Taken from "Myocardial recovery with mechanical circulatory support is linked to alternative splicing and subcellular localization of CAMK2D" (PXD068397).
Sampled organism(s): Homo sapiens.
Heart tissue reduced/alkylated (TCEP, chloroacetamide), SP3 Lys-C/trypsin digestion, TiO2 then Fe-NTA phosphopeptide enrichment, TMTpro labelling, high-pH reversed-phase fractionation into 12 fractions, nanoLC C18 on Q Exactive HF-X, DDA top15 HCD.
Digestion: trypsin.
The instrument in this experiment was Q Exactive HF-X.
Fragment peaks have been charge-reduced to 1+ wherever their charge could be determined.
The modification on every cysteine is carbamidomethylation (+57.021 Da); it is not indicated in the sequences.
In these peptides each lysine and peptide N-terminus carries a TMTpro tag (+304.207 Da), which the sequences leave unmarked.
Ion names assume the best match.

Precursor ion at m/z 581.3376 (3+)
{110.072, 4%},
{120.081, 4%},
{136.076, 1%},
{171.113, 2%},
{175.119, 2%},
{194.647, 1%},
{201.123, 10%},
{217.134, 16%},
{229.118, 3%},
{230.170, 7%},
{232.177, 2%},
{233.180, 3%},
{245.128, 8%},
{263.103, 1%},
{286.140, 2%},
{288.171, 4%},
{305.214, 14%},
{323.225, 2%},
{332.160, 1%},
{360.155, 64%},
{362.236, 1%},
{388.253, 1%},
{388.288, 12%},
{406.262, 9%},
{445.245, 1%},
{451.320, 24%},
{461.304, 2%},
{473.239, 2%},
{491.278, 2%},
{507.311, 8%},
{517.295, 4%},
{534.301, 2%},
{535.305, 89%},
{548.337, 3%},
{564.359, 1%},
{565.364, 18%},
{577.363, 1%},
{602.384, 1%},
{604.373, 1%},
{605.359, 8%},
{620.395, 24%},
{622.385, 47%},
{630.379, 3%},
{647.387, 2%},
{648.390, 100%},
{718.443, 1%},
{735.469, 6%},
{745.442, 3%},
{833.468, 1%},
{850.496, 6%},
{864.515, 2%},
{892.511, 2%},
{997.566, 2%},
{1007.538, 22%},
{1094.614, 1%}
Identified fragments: {"120.08": "Imm-F", "171.11": "internal LG", "201.12": "internal DL-CO", "217.13": "internal PF-CO", "229.12": "internal DL", "245.13": "internal PF", "263.10": "internal FD", "286.14": "internal DLG", "305.21": "cleaved tag", "360.16": "internal PFD", "406.26": "b1+", "451.32": "y1+", "473.24": "internal IPFD", "507.31": "a2+", "517.30": "b2-H2O+", "535.31": "b2+", "548.34": "y2-NH3+", "565.36": "y2+", "604.37": "y3-H2O+", "605.36": "y3-NH3+", "620.40": "a3+", "622.39": "y3+", "630.38": "b3-H2O+", "648.39": "b3+", "718.44": "y4-NH3+", "735.47": "y4+", "745.44": "b4+", "833.47": "y5-NH3+", "850.50": "y5+", "864.52": "a5+", "892.51": "b5+", "997.57": "y6+", "1007.54": "b6+", "1094.61": "y7+"}
Candidates, best first:
* TEIPFDLGNK (prob. 0.99)
Modified residues: only the fixed ones
Molecular formula: C67[13C]14H130N14[15N]4O23
Mass error: +0.1 ppm
Cleavages seen: 9 of 9
Protein: Myomesin-3 (MYOM3, Q5VTT5)
Residues: 477-486
Organism: Homo sapiens
Observed mass: 1740.991 Da